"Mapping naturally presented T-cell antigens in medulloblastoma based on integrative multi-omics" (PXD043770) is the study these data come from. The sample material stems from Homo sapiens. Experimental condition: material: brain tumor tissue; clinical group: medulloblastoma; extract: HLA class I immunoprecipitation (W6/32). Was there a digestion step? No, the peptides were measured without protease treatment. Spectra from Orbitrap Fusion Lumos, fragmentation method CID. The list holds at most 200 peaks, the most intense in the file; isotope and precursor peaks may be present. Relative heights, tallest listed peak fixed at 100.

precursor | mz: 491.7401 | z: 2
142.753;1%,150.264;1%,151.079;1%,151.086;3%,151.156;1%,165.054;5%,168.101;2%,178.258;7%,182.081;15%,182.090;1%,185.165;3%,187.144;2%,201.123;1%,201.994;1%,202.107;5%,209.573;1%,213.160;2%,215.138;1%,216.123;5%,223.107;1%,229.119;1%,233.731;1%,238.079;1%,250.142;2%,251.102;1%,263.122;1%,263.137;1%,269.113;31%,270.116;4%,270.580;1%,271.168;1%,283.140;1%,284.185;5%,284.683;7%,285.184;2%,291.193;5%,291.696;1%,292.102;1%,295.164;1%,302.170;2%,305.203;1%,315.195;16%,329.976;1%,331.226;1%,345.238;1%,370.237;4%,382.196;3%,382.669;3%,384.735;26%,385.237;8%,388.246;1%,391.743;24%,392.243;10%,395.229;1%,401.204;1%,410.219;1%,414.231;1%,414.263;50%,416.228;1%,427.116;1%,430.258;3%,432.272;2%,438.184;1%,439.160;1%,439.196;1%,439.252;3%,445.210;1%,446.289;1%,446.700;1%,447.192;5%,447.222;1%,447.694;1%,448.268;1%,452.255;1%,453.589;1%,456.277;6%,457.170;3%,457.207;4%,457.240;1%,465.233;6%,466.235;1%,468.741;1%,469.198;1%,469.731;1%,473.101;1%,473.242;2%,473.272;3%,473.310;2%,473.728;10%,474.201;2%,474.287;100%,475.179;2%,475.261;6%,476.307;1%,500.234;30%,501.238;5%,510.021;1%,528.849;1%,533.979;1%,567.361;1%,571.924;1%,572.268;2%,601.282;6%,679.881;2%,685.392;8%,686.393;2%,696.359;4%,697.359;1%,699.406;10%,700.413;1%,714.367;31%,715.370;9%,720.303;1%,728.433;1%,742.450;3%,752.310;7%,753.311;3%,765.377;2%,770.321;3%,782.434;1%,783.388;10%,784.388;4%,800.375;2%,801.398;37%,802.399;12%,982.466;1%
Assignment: LVDGDTLSY
Probability: 98%
Runners-up: none in contention
Share of listed intensity explained: 35% | From protein: SPRY domain-containing protein 3 (SPRYD3, Q8NCJ5) | Species: Homo sapiens | Residues the ladder does not order: L1-V2, D3-D5
Fragment matches: y1 = 182.08 | a2 = 185.17 | b2 = 213.16 | y2-H2O = 251.10 | y2 = 269.11 | y2 isotope = 270.12 | internal TLS = 302.17 | y3 = 382.20 | y4-H2O = 465.23 | y4-H2O isotope = 466.24 | b5 = 500.23 | b5 isotope = 501.24 | b6 = 601.28 | b7-H2O = 696.36 | b7-H2O isotope = 697.36 | b7 = 714.37 | b7 isotope = 715.37 | y7-H2O = 752.31 | y7-H2O isotope = 753.31 | y7 = 770.32 | b8-H2O = 783.39 | b8-H2O isotope = 784.39 | b8 = 801.40 | b8 isotope = 802.40 | p = 982.47